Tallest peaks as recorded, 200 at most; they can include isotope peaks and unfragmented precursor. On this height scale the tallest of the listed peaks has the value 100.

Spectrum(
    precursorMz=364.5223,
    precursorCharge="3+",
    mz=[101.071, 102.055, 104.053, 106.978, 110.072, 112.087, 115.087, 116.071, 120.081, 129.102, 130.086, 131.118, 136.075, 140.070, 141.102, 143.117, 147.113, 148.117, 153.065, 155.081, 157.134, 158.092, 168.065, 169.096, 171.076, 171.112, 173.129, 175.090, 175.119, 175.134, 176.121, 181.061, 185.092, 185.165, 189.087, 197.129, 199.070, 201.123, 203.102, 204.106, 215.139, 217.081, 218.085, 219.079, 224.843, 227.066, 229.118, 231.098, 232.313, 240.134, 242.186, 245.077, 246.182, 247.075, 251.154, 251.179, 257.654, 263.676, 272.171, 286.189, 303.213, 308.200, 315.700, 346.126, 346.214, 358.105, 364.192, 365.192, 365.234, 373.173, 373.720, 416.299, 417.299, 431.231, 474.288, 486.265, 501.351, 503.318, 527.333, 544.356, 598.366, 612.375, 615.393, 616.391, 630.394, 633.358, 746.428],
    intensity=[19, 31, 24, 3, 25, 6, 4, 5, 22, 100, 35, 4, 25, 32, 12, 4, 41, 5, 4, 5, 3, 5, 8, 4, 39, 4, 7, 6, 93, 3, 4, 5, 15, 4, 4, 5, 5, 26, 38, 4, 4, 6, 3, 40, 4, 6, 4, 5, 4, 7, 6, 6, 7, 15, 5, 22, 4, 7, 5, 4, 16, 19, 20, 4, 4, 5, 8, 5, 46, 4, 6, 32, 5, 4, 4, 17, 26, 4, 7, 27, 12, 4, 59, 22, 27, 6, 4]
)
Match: TEDMAQLKR
Chance of being right: 99%
Also possible: nothing close
PTMs: none | Monoisotopic mass: 1090.5441 Da | Precursor mass error: +0.9 ppm | Share of listed intensity explained: 36% | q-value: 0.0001 | Source protein: Alanine--tRNA ligase (ALA1, Q7SHP9) | Position in protein: 206-214 | Order taken from the database: T1-E2
Assignments:
175.119  y1
303.213  y2
416.299  y3
544.356  y4
615.393  y5
308.200  y5^2+
746.428  y6
373.720  y6^2+
431.231  y7^2+
231.098  b2
346.126  b3
158.092  y1-17
286.189  y2-17
527.333  y4-17
598.366  y5-17
203.102  a2
101.071  imm Q
102.055  imm E
104.053  imm M
112.087  imm R-17
176.121  y1 isotope
204.106  a2 isotope
417.299  y3 isotope
616.391  y5 isotope

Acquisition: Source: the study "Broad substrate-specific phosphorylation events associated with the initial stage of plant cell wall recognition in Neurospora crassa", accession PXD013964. The sample comes from Neurospora crassa. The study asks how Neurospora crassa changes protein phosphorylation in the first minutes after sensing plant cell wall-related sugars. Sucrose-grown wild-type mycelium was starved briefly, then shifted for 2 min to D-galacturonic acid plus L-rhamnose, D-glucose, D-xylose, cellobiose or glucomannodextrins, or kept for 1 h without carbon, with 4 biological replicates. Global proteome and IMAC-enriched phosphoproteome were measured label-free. Recorded for this sample: strain: FGSC 2489; genotype: wild type; medium: Vogel's salts, pre-grown on 2% sucrose; treatment: glucomannodextrins; dose: 2 mM; time: 2 minute. For digestion, trypsin was used. The peptides were measured on Q Exactive.